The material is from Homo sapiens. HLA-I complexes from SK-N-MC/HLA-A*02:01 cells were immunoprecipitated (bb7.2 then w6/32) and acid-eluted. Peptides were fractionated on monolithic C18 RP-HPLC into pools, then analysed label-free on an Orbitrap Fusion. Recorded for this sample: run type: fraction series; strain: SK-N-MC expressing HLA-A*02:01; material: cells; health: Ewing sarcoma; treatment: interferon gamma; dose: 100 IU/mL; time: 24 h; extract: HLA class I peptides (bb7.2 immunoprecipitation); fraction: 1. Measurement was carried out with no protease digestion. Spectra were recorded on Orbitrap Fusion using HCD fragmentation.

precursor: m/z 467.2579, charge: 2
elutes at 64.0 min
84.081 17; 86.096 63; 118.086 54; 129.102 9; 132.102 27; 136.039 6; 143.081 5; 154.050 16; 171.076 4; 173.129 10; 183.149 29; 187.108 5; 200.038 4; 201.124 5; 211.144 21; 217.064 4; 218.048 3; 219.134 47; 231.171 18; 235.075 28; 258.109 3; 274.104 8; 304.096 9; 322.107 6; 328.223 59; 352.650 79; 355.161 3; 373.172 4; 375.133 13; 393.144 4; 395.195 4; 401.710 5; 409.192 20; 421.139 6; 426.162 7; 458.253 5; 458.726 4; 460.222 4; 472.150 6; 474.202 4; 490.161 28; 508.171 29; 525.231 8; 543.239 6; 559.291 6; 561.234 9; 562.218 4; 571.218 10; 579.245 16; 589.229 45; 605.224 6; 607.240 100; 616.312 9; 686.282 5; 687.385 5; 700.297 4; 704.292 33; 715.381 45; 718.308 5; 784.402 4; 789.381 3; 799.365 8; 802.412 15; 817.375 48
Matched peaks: 84.081: Imm-K-17, 86.096: Imm-L/I, 132.102: y1, 201.124: y2-18, 219.134: y2, 375.133: int. CDVG, 401.710: b8(2+), 458.253: parent-18(2+), 460.222: b4, 559.291: b5, 616.312: b6, 687.385: a7, 715.381: b7, 784.402: b8-18, 802.412: b8
Assignment: KICDVGVSL, high, 99%
Mass error: +1.2 ppm
Bonds covered: 5 of 8
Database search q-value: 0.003
Protein: Lymphokine-activated killer T-cell-originated protein kinase (PBK, Q96KB5)
Order not shown by the fragments: K1-D4
Likely also present: SM[Oxidation]SADVPLV, 2+, precursor 467.73. Ions: 118.086: y1, 231.171: y2, 235.075: b2, 322.107: b3, 328.223: y3, 393.144: b4, 508.171: b5, 607.240: b6, 704.292: b7, 817.375: b8